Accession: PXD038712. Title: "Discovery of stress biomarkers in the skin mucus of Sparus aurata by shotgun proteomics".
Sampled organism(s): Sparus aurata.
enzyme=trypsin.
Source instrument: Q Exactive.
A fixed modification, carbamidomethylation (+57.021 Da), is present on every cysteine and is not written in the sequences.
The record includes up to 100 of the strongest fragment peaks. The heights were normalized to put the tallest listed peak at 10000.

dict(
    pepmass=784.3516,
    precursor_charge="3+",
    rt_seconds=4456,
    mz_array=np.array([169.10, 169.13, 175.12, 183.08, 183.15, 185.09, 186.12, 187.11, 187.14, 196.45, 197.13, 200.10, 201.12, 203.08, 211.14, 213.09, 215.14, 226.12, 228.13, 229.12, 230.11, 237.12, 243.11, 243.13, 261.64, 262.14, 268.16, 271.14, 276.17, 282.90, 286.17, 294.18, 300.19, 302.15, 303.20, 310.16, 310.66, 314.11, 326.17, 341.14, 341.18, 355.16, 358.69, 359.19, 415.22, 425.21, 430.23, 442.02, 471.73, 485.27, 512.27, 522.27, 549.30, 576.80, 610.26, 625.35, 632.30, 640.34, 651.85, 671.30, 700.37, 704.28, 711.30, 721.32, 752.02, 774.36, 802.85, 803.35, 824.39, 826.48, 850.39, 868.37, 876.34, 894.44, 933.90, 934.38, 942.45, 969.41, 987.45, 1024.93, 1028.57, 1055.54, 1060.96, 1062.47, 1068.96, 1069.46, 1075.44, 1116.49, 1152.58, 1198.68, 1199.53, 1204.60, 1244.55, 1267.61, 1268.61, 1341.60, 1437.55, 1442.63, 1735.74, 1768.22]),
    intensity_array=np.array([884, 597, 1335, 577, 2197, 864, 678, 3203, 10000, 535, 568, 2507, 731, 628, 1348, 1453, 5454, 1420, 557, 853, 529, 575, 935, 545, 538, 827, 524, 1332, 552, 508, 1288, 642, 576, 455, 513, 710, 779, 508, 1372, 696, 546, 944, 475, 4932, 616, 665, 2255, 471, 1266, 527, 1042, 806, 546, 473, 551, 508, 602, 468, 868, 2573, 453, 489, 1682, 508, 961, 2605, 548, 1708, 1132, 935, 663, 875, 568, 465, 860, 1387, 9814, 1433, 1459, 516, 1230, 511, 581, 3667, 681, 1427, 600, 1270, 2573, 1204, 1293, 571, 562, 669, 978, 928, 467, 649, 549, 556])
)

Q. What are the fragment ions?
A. y2+ at 262.14; y3+ at 359.19; y4+ at 430.23; y7+ at 850.39; y9+ at 1062.47; y10+ at 1199.53; y12++ at 721.32; y13++ at 802.85; y14+ at 1735.74; y14++ at 868.37; y15++ at 933.90; y16++ at 969.41; y18++ at 1068.96; b2+ at 215.14; b3+ at 286.17; b5+ at 485.27; y3-H2O+ at 341.18; y17-NH3++ at 1024.93; y19-H2O++ at 1116.49; b2-H2O+ at 197.13; b3-H2O+ at 268.16; a2+ at 187.14; internal AQA at 271.14; internal PDQ at 341.14; internal PDQYEA at 704.28; y18++ isotope at 1069.46

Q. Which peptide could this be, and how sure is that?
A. TLAQAMMYNQHPDQYEAPDK (0.99)

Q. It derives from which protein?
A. Transportin 2 (LOC115575248, A0A671WT14), residues 618 to 637.

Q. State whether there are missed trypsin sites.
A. No missed cleavages.

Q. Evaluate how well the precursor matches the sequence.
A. The m/z calculates to 784.3525, so the error is -1.2 ppm.